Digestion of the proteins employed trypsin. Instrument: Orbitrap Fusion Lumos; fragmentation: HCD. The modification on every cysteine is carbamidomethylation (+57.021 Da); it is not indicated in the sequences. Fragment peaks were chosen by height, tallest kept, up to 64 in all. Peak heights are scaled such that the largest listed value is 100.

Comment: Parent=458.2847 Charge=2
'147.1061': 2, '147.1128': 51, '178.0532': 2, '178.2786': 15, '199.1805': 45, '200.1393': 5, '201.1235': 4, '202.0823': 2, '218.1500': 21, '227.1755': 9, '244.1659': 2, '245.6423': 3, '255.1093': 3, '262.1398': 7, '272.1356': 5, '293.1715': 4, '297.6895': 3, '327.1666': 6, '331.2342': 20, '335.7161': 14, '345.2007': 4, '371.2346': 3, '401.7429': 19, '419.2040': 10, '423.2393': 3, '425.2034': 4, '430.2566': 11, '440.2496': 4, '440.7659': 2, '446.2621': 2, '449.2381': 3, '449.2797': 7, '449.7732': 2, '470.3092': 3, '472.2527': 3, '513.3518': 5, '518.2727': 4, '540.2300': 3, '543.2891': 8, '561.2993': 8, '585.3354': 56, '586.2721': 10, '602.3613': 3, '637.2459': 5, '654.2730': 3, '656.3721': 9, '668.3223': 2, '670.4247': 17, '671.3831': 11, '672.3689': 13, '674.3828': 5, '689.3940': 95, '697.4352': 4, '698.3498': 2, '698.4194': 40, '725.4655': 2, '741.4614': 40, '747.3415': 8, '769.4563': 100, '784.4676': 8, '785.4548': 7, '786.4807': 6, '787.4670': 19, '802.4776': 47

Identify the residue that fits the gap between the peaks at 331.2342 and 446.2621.
The separation is 115.0279, consistent with aspartate (D) at residue mass 115.0269.

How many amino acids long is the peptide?
The peptide is 8 residues long.

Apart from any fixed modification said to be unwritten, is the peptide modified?
No modification to report.

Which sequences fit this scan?
LLSRDLAK, almost certain

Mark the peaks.
b7 769.4563
y6 689.3940
b5 585.3354
y1 147.1128
y7 802.4776
a2 199.1805
b6 698.4194
a7 741.4614
y2 218.1500
y3 331.2342
y7++ 401.7429
a6 670.4247
y6-NH3 672.3689
y6-H2O 671.3831
b2 227.1755
y7-H2O 784.4676
prec-H2O++ 449.2797
y7-NH3 785.4548
y2-H2O 200.1393
int RD 272.1356
y2-NH3 201.1235
b5++ 293.1715
y6++ 345.2007
y5 602.3613
int LSRD 472.2527
b4 470.3092
prec-NH3++ 449.7732
y4 446.2621

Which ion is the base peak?
m/z 769.4563 represents b7, namely the first 7 residues (LLSRDLA), charge 1+.